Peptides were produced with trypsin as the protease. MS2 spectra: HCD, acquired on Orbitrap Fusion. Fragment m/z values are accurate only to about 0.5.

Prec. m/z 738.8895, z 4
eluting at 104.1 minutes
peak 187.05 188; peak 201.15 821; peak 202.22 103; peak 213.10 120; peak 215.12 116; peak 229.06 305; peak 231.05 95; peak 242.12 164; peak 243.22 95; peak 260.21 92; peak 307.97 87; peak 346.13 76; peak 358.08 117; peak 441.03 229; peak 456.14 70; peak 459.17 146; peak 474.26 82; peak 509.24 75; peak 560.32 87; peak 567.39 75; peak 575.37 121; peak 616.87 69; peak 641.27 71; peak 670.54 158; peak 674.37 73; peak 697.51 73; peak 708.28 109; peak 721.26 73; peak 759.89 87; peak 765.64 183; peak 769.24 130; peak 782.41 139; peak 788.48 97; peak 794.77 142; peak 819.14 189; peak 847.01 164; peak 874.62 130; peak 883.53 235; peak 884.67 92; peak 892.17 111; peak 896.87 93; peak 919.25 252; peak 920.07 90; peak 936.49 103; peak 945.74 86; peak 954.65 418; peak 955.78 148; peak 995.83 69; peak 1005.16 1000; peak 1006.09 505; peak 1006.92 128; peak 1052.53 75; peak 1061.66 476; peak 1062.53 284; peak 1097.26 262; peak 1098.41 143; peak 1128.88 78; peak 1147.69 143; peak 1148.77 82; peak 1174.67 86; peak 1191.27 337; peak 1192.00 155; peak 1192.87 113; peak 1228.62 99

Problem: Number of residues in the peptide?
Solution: 29 residues.

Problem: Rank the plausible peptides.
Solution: DLETISTAITAAETGHLVMSTLHTIGAAK
ID confidence: 0.98
Could also be: none

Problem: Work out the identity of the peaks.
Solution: y(4) (346.13), y(6) (560.32), y(7) (697.51), y(9)++ (456.14), y(12) (1228.62), y(16)++ (819.14), y(17)++ (883.53), y(18)++ (919.25), y(19)++ (954.65), y(20)++ (1005.16), y(20)+++ (670.54), y(21)++ (1061.66), y(21)+++ (708.28), y(22)++ (1097.26), y(23)++ (1147.69), y(23)+++ (765.64), y(24)++ (1191.27), b(2) (229.06), b(3) (358.08), b(22)++ (1128.88), y(17)-H2O++ (874.62), y(21)-H2O++ (1052.53), b(6)-H2O (641.27), a(2) (201.15), y(5) or b(4) (459.17)

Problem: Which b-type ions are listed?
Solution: b2, b3 and b22.

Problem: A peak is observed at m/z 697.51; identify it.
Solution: Peak at m/z 697.51, assigned y(7): the last 7 residues (HTIGAAK), charge 1+.